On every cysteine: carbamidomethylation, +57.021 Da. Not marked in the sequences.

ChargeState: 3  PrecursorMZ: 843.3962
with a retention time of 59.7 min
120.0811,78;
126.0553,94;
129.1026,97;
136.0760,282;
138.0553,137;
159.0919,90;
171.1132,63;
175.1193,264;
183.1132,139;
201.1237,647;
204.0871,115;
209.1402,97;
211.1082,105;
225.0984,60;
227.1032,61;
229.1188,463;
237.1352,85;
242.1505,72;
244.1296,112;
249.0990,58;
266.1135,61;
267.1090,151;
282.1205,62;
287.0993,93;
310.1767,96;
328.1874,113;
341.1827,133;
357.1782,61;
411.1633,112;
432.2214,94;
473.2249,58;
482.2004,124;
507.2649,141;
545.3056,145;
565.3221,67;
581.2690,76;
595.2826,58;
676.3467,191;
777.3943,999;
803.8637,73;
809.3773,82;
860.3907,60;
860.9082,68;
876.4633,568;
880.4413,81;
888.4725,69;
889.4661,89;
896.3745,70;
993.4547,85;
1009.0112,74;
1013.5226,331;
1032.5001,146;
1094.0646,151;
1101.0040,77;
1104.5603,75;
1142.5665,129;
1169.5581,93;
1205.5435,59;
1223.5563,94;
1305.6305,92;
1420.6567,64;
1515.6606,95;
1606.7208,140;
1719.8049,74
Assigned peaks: Imm-Y = 136.0760 | VA internal = 171.1132 | y1 = 175.1193 | a2 = 201.1237 | HV-CO internal = 209.1402 | b2-H2O = 211.1082 | SH internal = 225.0984 | b2 = 229.1188 | HV internal = 237.1352 | LQ internal = 242.1505 | HE-H2O internal = 249.0990 | HE internal = 267.1090 | GSH internal = 282.1205 | b3-H2O = 310.1767 | b3 = 328.1874 | GSHE internal = 411.1633 | y3 = 432.2214 | y8(2+) = 507.2649 | y4 = 545.3056 | y5 = 676.3467 | y6 = 777.3943 | y13(2+) = 803.8637 | b8 = 809.3773 | y7 = 876.4633 | y16(2+) = 993.4547 | y8 = 1013.5226 | y19(2+) = 1101.0040 | y9 = 1142.5665 | b12-H2O = 1205.5435 | b12 = 1223.5563 | y10 = 1305.6305 | y11 = 1420.6567 | b14 = 1515.6606 | y13 = 1606.7208 | y14 = 1719.8049
Peptide call: EVVAGSHELGQ(deam)DYEHVTMLQER
Certainty: strong
Runners-up: none close
Molecular formula: C107H166N30O39S | Mass error: +0.7 ppm | Explained intensity: 70% | Backbone bonds with an ion: 15 of 21 | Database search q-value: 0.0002 | Observed mass: 2527.167 Da

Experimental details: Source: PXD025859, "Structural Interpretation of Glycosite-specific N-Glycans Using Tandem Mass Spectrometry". Sample details: organism: Mus musculus; material: brain; treatment: sialidase. Proteins were subjected to digestion with trypsin. The spectra come from Orbitrap Fusion Lumos, and fragmentation was by HCD.